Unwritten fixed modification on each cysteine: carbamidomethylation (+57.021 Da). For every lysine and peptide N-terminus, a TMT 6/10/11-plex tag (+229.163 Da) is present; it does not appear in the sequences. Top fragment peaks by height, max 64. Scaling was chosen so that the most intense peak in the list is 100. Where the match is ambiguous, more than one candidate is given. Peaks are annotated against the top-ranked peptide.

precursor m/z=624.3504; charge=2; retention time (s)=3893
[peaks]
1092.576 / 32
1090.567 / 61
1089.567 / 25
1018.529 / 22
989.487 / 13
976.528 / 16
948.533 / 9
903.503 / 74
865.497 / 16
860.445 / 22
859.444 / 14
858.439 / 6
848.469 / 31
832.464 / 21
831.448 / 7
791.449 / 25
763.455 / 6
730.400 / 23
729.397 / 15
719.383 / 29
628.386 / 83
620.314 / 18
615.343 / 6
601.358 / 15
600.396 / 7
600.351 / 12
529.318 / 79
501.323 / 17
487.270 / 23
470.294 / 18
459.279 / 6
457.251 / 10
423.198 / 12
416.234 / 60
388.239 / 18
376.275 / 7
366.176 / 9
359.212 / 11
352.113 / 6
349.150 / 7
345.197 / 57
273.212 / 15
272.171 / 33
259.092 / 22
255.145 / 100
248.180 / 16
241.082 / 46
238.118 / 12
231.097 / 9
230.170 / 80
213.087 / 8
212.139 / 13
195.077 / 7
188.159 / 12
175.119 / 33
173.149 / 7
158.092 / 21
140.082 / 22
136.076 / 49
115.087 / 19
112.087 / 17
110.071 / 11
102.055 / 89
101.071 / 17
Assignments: {"y1": 175.119, "y2": 272.171, "y4": 457.251, "y5": 620.314, "y6": 719.383, "y7": 832.464, "y8": 903.503, "b1": 345.197, "b2": 416.234, "b3": 529.318, "b4": 628.386, "b5": 791.449, "b6": 848.469, "b7": 976.528, "y1-NH3": 158.092, "y2-NH3": 255.145, "a2": 388.239, "a3": 501.323, "a5": 763.455, "a7": 948.533, "prec-H2O²⁺": 615.343, "internal YGQ": 349.150, "immonium Q": 101.071, "immonium R-NH3": 112.087, "immonium Y": 136.076, "cleaved tag": 230.170}
Best candidate: DAIVYGQPR, secure
Mods: only the fixed ones | Formula: C53[13C]4H91N14[15N]O16 | Precursor mass error: -0.8 ppm

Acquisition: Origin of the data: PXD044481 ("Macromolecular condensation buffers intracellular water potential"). The sample was sourced from Mus musculus. Proteolysis was carried out with trypsin. Fragmentation by HCD; spectra measured on Q Exactive.